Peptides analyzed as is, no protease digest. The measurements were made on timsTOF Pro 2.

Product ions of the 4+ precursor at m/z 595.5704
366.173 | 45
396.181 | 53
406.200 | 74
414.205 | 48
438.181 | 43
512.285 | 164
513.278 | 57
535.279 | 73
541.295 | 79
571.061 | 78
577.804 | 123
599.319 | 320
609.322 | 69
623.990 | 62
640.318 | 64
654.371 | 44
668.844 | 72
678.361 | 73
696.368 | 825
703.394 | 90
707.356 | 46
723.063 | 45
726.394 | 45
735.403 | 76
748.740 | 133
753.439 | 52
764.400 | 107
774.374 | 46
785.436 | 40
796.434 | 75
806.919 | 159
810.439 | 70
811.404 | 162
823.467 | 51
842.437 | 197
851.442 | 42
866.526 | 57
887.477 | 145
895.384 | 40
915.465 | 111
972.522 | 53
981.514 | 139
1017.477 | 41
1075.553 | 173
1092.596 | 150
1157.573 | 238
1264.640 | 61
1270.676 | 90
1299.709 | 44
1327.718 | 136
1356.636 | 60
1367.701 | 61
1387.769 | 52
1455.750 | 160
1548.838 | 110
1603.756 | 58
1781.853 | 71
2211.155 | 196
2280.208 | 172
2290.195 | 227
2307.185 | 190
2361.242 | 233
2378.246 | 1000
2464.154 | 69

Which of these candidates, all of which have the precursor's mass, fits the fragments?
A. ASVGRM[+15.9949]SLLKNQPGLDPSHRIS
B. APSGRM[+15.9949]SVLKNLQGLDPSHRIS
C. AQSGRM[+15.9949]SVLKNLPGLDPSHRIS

The answer is B. Matching b and y ions: 8 for A, 13 for B and 9 for C.

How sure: 99%
Annotated peaks: 406.200 y7++, 512.285 y4, 513.278 b10-H2O++, 577.804 y21++++, 599.319 y5, 668.844 y12++, 678.361 y6-H2O, 696.368 y6, 811.404 y7, 842.437 b16++, 887.477 a9, 915.465 b9, 981.514 y9, 1157.573 b11, 1270.676 b12, 1455.750 b14, 2211.155 y20, 2290.195 y21-H2O